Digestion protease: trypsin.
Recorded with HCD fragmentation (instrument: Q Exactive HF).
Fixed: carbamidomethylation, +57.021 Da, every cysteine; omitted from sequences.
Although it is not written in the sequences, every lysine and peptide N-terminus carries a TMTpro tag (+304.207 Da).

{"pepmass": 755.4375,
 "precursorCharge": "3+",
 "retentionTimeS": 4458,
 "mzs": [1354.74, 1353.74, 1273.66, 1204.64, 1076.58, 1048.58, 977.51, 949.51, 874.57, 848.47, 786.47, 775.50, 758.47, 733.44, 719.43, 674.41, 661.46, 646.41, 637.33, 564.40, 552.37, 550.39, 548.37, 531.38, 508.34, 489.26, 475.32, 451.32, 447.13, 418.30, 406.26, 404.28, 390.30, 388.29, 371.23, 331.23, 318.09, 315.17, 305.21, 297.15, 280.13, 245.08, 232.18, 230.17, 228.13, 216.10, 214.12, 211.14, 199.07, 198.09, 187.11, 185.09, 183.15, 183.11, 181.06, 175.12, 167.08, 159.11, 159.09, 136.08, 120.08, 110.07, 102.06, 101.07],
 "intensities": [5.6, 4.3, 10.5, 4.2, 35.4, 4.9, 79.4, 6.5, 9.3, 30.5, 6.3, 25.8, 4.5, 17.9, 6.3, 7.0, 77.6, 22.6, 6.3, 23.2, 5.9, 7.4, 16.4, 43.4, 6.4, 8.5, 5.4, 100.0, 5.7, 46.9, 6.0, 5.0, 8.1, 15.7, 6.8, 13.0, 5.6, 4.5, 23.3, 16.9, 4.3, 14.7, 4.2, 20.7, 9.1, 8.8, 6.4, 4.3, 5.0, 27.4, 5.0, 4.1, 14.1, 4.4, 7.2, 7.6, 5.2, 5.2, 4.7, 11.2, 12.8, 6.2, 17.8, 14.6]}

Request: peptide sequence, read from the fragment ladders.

The precursor has m/z 755.4375 and charge 3+, which gives a neutral mass of 2263.291 Da.

y series from the C-terminal end, starting value H2O + H+ (19.018):
y1 451.32: +432.30 = K(+304.21)
y2 564.40: +113.08 = L/I
y3 661.46: +97.06 = P
y4 775.50: +114.04 = N
y5 874.57: +99.07 = V
Delta (MH+ - last y): 1389.73 = a gap that this step does not resolve

Reading from the N-terminal end, the b series starts at a proton (1.007):
b1 418.30: +417.29 = L/I with the terminal +304.21
b2 531.38: +113.08 = L/I
b3 646.41: +115.03 = a gap consistent with D
b4 733.44: +87.03 = S
b5 848.47: +115.03 = D
b6 977.51: +129.04 = E
b7 1076.58: +99.07 = V
b8 1204.64: +128.06 = Q

From b 1204.64, y 874.57 and the neutral mass: 186.10 = a gap, perhaps W, or S + V

Partial sequence: LL[115.03 Da]SDEVQ[186.10 Da]VNPLK. Mass does not tell L from I, so L stands for either.

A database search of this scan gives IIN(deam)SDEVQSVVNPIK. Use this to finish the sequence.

N(deam) weighs 115.027, for the gap of 115.03.
SV weighs 186.100, for the gap of 186.10.
The peptide's calculated mass is 2263.292 Da.

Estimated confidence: 0.99
Ion assignments: [(101.07, "Q immonium"), (102.06, "E immonium"), (159.11, "internal SV-CO"), (183.15, "internal PI-CO"), (187.11, "internal SV"), (198.09, "internal QS-H2O"), (211.14, "internal PI"), (214.12, "internal VN"), (216.10, "internal QS"), (228.13, "internal VQ"), (245.08, "internal DE"), (297.15, "internal VQS-H2O"), (305.21, "tag ion"), (315.17, "internal VQS"), (318.09, "internal N(deam)SD"), (331.23, "y3++"), (390.30, "a1"), (418.30, "b1"), (447.13, "internal N(deam)SDE"), (451.32, "y1"), (531.38, "b2"), (564.40, "y2"), (646.41, "b3"), (661.46, "y3"), (733.44, "b4"), (758.47, "y4-NH3"), (775.50, "y4"), (848.47, "b5"), (874.57, "y5"), (949.51, "a6"), (977.51, "b6"), (1048.58, "a7"), (1076.58, "b7"), (1204.64, "b8"), (1273.66, "b9-H2O")]